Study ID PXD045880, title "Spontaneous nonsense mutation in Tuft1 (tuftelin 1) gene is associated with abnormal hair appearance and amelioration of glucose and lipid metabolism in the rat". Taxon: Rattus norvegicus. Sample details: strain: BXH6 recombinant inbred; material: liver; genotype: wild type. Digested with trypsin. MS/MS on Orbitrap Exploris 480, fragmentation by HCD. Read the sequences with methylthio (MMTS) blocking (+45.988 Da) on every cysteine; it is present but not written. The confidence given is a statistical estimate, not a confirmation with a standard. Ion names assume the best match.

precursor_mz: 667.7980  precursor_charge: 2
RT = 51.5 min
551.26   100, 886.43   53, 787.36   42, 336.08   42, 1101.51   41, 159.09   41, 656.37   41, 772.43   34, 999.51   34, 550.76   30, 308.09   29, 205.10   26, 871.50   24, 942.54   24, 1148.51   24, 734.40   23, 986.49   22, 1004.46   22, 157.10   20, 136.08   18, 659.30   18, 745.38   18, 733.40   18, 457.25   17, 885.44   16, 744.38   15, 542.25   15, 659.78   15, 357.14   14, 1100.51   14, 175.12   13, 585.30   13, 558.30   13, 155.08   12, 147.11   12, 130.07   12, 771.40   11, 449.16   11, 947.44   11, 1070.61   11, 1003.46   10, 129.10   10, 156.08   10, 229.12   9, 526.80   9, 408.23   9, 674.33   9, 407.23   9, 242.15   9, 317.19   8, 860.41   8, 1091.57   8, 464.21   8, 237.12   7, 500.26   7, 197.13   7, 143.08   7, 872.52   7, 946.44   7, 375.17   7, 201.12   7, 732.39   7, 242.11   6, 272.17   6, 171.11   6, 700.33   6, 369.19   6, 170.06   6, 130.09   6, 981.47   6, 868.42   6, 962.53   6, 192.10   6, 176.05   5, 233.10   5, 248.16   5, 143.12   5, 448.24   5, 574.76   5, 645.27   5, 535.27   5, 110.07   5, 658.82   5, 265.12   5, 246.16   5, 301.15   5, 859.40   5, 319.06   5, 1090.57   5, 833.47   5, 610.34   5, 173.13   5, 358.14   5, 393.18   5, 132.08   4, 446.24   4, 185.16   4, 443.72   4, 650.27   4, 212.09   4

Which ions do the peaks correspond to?
imm H 110.07
y1-H2O 129.10
y1-NH3 130.09
y1 147.11
imm W 159.09
y2 248.16
a2 308.09
b2 336.08
y8^2 443.72
y4 448.24
b3 449.16
y9^2 500.26
y10^2 574.76
y5 585.30
y6 700.33
y7 787.36
y8-H2O 868.42
y8 886.43
y9 999.51
y10 1148.51

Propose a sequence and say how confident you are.
WCIVSDHEATK
ID confidence: 0.99
Alternative assignments: nothing close